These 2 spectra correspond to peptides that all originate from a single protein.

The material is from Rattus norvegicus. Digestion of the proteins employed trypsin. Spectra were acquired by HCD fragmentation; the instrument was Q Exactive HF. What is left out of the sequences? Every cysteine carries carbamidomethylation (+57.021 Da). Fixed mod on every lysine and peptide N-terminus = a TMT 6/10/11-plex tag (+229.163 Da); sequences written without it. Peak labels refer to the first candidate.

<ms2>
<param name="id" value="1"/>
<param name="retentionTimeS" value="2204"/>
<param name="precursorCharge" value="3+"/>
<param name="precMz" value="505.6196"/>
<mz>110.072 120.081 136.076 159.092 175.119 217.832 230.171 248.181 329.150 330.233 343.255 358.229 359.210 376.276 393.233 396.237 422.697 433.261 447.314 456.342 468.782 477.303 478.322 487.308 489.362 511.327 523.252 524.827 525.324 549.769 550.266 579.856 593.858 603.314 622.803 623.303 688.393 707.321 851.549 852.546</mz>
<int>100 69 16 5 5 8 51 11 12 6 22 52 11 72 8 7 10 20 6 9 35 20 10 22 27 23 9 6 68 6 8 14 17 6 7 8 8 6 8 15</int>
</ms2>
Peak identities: 329.15: y2, 393.23: b1, 433.26: b3^2+, 468.78: b4^2+, 525.32: b5^2+, 593.86: b6^2+, 110.07: Imm-H, 120.08: Imm-F, 136.08: Imm-Y, 230.17: cleaved tag
Hits: {"YKDAIHFY": "high, 95%"}

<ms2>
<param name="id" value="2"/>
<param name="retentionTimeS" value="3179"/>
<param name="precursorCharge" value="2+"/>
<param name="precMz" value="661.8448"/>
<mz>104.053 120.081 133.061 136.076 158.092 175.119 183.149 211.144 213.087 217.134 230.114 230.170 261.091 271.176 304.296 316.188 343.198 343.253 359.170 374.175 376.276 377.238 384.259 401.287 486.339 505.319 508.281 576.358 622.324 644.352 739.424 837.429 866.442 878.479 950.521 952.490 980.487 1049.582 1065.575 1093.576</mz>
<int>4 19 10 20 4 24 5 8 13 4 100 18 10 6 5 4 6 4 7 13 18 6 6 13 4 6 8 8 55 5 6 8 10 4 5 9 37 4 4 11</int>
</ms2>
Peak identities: 133.06: y1, 230.11: y2, 343.20: y3, 377.24: b1, 508.28: b2, 622.32: b3, 866.44: b5, 980.49: b6, 1093.58: b7, 213.09: y2-NH3, 952.49: a6, 1065.58: a7, 183.15: int LP-CO, 211.14: int LP, 359.17: int NPF, 104.05: Imm-M, 120.08: Imm-F, 230.17: cleaved tag
Hits: {"FMNPFNLPN": "very high, 99%"}

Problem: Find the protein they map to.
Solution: Stress-induced-phosphoprotein 1 (Stip1, O35814).

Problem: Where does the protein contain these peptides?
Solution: FMNPFNLPN (124-132), YKDAIHFY (316-323).

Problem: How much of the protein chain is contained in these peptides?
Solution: 17 of 543 residues covered (3%).